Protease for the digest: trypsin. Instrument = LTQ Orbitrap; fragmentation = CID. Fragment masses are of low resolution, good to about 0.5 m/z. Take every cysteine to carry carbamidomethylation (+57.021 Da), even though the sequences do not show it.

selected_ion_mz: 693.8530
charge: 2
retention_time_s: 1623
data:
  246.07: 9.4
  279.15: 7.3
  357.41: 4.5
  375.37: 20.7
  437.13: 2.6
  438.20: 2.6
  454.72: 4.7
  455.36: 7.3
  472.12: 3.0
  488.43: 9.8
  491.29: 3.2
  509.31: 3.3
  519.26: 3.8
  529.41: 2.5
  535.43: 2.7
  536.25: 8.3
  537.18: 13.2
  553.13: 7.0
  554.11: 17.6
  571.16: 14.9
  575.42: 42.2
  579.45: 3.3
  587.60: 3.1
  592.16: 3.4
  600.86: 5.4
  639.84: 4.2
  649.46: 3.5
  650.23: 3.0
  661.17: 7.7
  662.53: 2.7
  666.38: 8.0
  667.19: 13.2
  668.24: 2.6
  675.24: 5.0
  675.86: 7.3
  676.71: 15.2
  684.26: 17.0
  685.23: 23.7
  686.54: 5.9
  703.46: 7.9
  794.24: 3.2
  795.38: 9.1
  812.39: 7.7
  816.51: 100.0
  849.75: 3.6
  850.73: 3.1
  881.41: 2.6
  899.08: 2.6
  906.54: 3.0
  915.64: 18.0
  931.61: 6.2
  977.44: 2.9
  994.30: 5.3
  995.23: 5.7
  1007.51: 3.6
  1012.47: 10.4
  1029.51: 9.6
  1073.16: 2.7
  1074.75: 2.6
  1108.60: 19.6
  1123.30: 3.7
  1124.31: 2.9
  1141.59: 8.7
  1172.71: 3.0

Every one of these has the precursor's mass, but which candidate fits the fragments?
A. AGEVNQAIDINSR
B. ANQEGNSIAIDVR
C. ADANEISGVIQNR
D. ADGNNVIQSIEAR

The answer is D, ADGNNVIQSIEAR. Match counts for b and y ions: 1 for A, 4 for B, 2 for C and 16 for D.

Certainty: firm
Peak annotations: 246.07 y2 +AR, 375.37 y3 +E, 488.43 y4 +I, 575.42 y5 +S, 703.46 y6 +Q, 816.51 y7 +I, 915.64 y8 +V, 1029.51 y9 +N, 600.86 y11++ +GN, 472.12 b5, 571.16 b6 +V, 684.26 b7 +I, 812.39 b8 +Q, 1012.47 b10 +SI, 1141.59 b11 +E, 455.36 b5-NH3, 553.13 b6-H2O, 554.11 b6-NH3, 666.38 b7-H2O, 795.38 b8-NH3, 881.41 b9-H2O